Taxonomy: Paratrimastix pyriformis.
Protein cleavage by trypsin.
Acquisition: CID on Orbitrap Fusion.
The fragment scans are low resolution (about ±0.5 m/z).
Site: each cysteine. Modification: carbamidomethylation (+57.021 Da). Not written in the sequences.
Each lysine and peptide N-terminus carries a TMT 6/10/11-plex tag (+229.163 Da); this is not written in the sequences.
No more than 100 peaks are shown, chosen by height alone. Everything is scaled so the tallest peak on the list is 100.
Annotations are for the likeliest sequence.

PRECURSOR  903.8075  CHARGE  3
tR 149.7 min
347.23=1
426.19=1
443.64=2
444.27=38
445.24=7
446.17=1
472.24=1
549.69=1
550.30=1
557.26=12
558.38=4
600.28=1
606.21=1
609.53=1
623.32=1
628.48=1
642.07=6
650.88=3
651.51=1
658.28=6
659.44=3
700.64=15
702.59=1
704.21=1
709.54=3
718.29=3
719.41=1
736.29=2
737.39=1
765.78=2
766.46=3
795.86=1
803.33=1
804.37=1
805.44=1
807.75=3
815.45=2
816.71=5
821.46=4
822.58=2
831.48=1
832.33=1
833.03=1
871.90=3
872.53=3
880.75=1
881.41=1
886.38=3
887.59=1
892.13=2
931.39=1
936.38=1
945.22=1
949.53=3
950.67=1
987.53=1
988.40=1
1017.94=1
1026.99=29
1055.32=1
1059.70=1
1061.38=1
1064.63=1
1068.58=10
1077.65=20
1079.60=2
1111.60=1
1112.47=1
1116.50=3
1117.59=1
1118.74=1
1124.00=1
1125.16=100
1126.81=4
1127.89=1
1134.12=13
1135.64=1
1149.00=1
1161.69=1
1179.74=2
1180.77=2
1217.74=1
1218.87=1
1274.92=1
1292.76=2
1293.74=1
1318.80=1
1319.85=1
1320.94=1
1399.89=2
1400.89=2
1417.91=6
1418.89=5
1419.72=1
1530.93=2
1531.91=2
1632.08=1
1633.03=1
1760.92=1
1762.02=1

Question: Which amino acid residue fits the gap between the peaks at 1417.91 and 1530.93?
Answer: The two peaks differ by 113.02; this matches leucine or isoleucine (L/I), residue mass 113.08.

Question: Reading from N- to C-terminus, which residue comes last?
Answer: R (arginine).

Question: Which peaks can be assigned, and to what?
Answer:
444.27: y4
557.26: y5 +L
658.28: y6 +T
821.46: y7 +Y
949.53: y8 +Q
1179.74: y10 +TE
886.38: b6
1116.50: b8 +TE
1417.91: b11 +TTV
709.54: b11++
1530.93: b12 +L
816.71: b13++ +T
1026.99: b16++ +EQY
1399.89: b11-H2O
700.64: b11-H2O++
807.75: b13-H2O++
445.24: y4 M+1
558.38: y5 M+1
659.44: y6 M+1
822.58: y7 M+1
950.67: y8 M+1
1117.59: b8 M+1
1180.77: y10 M+1
1400.89: b11-H2O M+1
1418.89: b11 M+1
1531.91: b12 M+1

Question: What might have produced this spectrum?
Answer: LEETLATETTVLTEQYTLPDGR
Confidence: 99%
Also possible: none

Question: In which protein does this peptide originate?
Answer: Actin-related protein 2 (PAPYR_10373, A0ABQ8U604), residues 241 to 262.

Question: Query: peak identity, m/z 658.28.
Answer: What appears at m/z 658.28 is y6, namely the last 6 residues (TLPDGR), charge 1+.